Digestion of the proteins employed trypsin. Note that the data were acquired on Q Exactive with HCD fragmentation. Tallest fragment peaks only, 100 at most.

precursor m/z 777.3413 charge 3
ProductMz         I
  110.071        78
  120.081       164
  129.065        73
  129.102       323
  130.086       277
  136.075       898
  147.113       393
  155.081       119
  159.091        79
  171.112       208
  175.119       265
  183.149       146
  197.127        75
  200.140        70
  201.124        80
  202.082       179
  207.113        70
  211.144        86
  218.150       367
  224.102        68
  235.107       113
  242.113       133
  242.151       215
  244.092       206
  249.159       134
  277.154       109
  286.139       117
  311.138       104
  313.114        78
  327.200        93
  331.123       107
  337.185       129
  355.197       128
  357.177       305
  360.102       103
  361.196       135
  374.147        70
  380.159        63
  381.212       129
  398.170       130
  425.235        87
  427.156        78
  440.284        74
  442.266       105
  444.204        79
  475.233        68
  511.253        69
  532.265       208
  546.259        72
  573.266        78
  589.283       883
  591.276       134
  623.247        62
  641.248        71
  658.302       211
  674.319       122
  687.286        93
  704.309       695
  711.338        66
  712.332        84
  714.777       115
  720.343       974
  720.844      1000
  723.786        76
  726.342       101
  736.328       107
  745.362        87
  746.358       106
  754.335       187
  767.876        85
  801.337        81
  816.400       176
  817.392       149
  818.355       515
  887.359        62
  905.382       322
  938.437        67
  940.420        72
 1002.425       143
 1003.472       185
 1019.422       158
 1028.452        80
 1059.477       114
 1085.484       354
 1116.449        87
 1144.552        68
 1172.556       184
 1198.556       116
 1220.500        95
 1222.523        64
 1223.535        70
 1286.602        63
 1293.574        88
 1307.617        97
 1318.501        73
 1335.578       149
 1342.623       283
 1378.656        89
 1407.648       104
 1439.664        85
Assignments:
175.119: y1
361.196: y2
475.233: y3
532.265: y4
589.283: y5
704.309: y6
818.355: y7
905.382: y8
1019.422: y9
1220.500: y11
171.112: b2
242.151: b3
357.177: b4
444.204: b5
591.276: b6
754.335: b7
687.286: y6-NH3
801.337: y7-NH3
887.359: y8-H2O
1116.449: y10-NH3
1318.501: y12-NH3
723.786: y13-NH3++
573.266: b6-H2O
736.328: b7-H2O
1293.574: b12-H2O
726.342: a7
244.092: internal GAD
313.114: internal QDS-H2O
331.123: internal QDS
380.159: internal SFY-H2O
398.170: internal SFY
511.253: internal SFYI
120.081: F immonium
136.075: Y immonium
159.091: W immonium
Leading candidate: LGADSFYIQDSNNSNN[+0.9840]GGNWR (99%)
Precursor mass error: +1.1 ppm
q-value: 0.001
Precursor neutral mass: 2329.002 Da